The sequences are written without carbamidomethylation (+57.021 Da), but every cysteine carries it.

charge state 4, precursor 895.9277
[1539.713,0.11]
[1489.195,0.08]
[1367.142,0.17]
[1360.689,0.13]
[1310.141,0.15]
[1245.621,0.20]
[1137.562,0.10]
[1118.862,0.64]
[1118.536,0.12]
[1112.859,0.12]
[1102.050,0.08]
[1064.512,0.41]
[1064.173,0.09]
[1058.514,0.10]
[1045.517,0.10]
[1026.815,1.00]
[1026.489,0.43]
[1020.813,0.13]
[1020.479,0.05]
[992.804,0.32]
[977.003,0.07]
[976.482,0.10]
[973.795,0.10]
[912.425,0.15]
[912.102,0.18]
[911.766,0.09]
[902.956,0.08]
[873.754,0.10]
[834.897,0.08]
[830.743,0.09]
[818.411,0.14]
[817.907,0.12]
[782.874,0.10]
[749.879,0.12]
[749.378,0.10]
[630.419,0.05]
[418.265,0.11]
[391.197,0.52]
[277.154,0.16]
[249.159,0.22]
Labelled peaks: 418.265 (y4), 630.419 (y6 +VI), 1360.689 (y11), 749.378 (y12²⁺ +H), 817.907 (y13²⁺ +H), 902.956 (y15²⁺ +AV), 976.482 (y16²⁺ +F), 1102.050 (y18²⁺ +NH), 1137.562 (y19²⁺ +A), 1367.142 (y23²⁺), 911.766 (y23³⁺), 973.795 (y24³⁺ +W), 992.804 (y25³⁺ +G), 1026.489 (y26³⁺ +T), 1064.173 (y27³⁺ +L), 1118.536 (y28³⁺ +Y), 391.197 (b3 +NIY), 749.879 (y12²⁺ iso1), 818.411 (y13²⁺ iso1), 912.102 (y23³⁺ iso1), 1026.815 (y26³⁺ iso1)
Rank 1: NIYLTGWDESQANHFAVHHDEEK(+114.04)DVITGLK (90%)
Modifications: a diglycine remnant of ubiquitin on K23
Elemental formula: C158H234N44O52
Precursor mass error: -5.6 ppm
Intensity explained: 58%
Backbone bonds with an ion: 15 of 29
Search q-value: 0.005
Source protein: NADPH oxidase 2 (Cybb, Q61093)
Position in protein: 477-506
Observed mass: 3579.682 Da
Order not shown by the fragments: N1-I2, D8-Q11, N13-H14, A16-V17, D20-D24, V25-I26, T27-K30

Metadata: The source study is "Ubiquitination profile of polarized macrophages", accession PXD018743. The origin of the sample is Mus musculus. The sample: material: macrophages; treatment: interleukin-4; extract: K-ε-GG ubiquitin remnant peptide enrichment. The digestion used trypsin. The measurements used Q Exactive as the mass spectrometer and HCD for fragmentation.